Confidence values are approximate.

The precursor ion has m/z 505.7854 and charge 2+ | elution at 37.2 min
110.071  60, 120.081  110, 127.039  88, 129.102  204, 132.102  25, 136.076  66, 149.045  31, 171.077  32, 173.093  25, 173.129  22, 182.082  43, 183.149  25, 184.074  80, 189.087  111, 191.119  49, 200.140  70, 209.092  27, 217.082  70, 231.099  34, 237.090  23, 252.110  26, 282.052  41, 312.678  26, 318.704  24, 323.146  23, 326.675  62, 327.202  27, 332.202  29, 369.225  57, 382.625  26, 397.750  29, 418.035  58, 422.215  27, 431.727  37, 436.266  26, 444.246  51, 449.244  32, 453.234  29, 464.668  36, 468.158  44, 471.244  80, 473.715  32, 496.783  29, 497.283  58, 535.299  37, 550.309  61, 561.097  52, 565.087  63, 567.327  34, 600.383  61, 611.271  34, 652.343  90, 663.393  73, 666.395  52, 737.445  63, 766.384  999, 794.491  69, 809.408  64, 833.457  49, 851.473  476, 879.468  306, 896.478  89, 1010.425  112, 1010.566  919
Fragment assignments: 132.102: y1; 567.327: y5; 666.395: y6; 794.491: y7; 397.750: y7++; 217.082: b2; 444.246: b4; 652.343: b6; 326.675: b6++; 766.384: b7; 879.468: b8; 431.727: b8-NH3++; 189.087: a2; 851.473: a8; 496.783: precursor-H2O++; 1010.566: precursor; 323.146: internal AHN; 422.215: internal VAHN; 436.266: internal KVAH; 110.071: immonium H
Possible sequences:
  SEKVAHNIL [99%]
Chemical formula: C44H75N13O14
Calculated monoisotopic mass: 1009.5556 Da
Organism: Homo sapiens
Observed mass: 1009.556 Da
Order not shown by the fragments: S1-E2, A5-H6

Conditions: Organism(s): Homo sapiens. Was there a digestion step? No, the peptides were measured without protease treatment. MS used: Orbitrap Ascend.